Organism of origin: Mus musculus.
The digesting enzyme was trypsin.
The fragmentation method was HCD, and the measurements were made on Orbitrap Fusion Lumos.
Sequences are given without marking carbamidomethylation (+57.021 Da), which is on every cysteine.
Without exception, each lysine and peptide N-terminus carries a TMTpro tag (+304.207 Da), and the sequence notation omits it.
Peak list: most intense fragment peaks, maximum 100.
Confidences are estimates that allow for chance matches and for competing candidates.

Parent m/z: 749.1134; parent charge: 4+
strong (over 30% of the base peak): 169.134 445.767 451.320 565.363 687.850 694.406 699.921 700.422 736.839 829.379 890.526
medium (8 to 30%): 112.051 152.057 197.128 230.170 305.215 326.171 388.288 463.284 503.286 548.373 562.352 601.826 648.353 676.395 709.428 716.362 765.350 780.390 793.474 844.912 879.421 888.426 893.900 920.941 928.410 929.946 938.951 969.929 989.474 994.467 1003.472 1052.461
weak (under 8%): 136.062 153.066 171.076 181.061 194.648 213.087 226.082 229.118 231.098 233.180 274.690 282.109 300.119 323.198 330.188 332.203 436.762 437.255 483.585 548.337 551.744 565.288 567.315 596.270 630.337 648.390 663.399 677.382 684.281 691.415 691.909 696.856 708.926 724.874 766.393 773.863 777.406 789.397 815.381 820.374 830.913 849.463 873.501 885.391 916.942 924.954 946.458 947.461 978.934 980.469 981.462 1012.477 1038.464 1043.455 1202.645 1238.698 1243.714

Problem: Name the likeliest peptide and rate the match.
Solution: GTVTGERQS[Phospho]GDGQESTEPVENK
Posterior probability: 99%

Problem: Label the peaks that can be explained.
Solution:
mz,ion
169.134,int PV-CO
197.128,int PV
213.087,int TE-H2O
229.118,int VE
231.098,int TE
305.215,whole tag
326.171,int EPV
436.762,y5-H2O^2+
437.255,y5-NH3^2+
445.767,y5^2+
451.320,y1
463.284,b2
503.286,b7^2+
548.337,y2-NH3
562.352,b3
565.363,y2
567.315,b8^2+
601.826,b9-H3PO4^2+
630.337,b10-H3PO4^2+
663.399,b4
676.395,y3-H2O
677.382,y3-NH3
687.850,b11-H3PO4^2+
694.406,y3
716.362,b12-H3PO4^2+
736.839,b11^2+
765.350,b12^2+
780.390,b13-H3PO4^2+
793.474,y4
820.374,b13-H2O^2+
829.379,b13^2+
844.912,b14-H3PO4^2+
849.463,b6
873.501,y5-NH3
885.391,b14-NH3^2+
888.426,b15-H3PO4^2+
890.526,y5
893.900,b14^2+
928.410,b15-H2O^2+
938.951,b16-H3PO4^2+
978.934,b16-H2O^2+
1003.472,b17-H3PO4^2+
1043.455,b17-H2O^2+
1052.461,b17^2+
1202.645,b9-H3PO4

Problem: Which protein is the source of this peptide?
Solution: Protein CASC3 (Casc3, Q8K3W3), residues 137 to 158.

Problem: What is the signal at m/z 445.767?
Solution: Identity of m/z 445.767: y5^2+ - the last 5 residues (PVENK), charge 2+.

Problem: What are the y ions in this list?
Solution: y1, y2, y3, y4 and y5.